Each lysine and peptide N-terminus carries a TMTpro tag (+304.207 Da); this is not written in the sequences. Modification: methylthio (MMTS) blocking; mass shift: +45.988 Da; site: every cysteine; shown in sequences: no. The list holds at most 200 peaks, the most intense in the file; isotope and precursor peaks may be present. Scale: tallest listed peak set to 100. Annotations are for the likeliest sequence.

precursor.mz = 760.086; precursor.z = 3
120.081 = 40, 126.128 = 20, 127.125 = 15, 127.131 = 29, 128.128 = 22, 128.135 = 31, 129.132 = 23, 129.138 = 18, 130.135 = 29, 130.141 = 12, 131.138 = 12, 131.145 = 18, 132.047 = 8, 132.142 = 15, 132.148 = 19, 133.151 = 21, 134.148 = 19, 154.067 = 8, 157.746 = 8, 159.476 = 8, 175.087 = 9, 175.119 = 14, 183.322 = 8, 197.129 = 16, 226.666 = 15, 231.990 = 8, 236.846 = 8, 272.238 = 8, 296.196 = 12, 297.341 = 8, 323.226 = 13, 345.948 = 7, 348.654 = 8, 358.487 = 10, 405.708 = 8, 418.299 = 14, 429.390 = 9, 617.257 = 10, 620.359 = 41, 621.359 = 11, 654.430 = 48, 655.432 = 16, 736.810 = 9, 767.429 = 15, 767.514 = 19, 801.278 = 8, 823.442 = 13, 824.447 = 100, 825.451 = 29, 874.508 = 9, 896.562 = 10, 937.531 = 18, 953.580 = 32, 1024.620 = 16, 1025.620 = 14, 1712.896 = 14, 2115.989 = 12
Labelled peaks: {"120.081": "imm(F)", "126.128": "tag reporter", "127.125": "tag reporter", "127.131": "tag reporter", "128.128": "tag reporter", "128.135": "tag reporter", "129.132": "tag reporter", "129.138": "tag reporter", "130.135": "tag reporter", "130.141": "tag reporter", "131.138": "tag reporter", "131.145": "tag reporter", "132.142": "tag reporter", "132.148": "tag reporter", "133.151": "tag reporter", "134.148": "tag reporter", "175.119": "y1", "197.129": "int PV", "296.196": "int PVV", "418.299": "b1", "620.359": "b3", "621.359": "b3 13C", "654.430": "y6", "655.432": "y6 13C", "767.429": "b4", "767.514": "y7", "824.447": "b5", "825.451": "b5 13C", "896.562": "y8", "937.531": "b6", "953.580": "y9", "1024.620": "y10", "1025.620": "y10 13C"}
Candidate sequences:
#1 LSDFGLESTAGEIPVVAIR - very strong
Monoisotopic mass: 2277.2541 Da
Explained intensity: 77%
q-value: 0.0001
From protein: Protein disulfide-isomerase A3 (PDIA3, P30101)
Protein's organism: Homo sapiens
Order taken from the database: S2-D3, E7-T9, P14-I18

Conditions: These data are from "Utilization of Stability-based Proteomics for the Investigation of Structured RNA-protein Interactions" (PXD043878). Origin (species): Homo sapiens. The sample: strain: LNCaP; material: nuclear lysate. For digestion, trypsin was used. Mass spectrometer: Orbitrap Exploris 480. Fragmentation method: HCD.